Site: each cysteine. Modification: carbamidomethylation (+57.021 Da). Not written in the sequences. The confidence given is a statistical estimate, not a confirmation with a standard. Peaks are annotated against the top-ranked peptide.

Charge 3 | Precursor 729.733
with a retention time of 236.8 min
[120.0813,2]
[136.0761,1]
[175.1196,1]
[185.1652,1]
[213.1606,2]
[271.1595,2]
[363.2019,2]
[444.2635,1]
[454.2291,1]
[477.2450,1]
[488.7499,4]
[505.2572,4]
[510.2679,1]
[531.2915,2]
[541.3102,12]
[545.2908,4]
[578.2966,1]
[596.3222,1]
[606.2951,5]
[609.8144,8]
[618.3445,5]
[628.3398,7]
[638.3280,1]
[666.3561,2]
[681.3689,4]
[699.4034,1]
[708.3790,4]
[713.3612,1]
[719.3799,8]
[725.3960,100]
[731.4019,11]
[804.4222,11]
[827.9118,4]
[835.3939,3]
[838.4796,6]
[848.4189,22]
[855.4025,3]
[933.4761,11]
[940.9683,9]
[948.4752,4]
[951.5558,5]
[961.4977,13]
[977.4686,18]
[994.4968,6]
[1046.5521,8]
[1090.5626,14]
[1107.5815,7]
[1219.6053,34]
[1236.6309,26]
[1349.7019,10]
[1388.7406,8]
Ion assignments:
175.1196  y1
444.2635  y4
541.3102  y5
271.1595  y5(2+)
628.3398  y6
725.3960  y7
363.2019  y7(2+)
838.4796  y8
951.5558  y9
994.4968  b8
1107.5815  b9
1236.6309  b10
1349.7019  b11
708.3790  y7-NH3
606.2951  b5-NH3
719.3799  b6-NH3
848.4189  b7-NH3
977.4686  b8-NH3
488.7499  b8-H2O(2+)
1090.5626  b9-NH3
545.2908  b9-H2O(2+)
1219.6053  b10-NH3
609.8144  b10-H2O(2+)
666.3561  b11-H2O(2+)
454.2291  internal PSPAT
477.2450  internal PHLE
120.0813  Imm-F
Suggested sequence: QFIPHLEELELLPSPATPR (99%)
Modified residues: none
Calculated monoisotopic mass: 2186.1736 Da
Explained intensity: 73%
Bond coverage: 9 of 18
Protein: Sec7 domain-containing protein (TGRH88_076320, A0A7J6K4R4)
Species: Toxoplasma gondii
Observed mass: 2186.177 Da

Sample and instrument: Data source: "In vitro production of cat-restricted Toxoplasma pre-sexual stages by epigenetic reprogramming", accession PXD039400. Species listed for the study: Homo sapiens and Toxoplasma gondii RH. Sample conditions: strain: RH AP2XII-1 mAID / AP2XI-2 mAID; material: infected human foreskin fibroblast cells; genotype: AP2XII-1 and AP2XI-2 conditional double knockdown (auxin-inducible degron); treatment: indole-3-acetic acid (AP2 depletion); time: 48 h; medium: DMEM with 10% fetal bovine serum. Peptides were produced with trypsin as the protease. MS used: Q Exactive HF.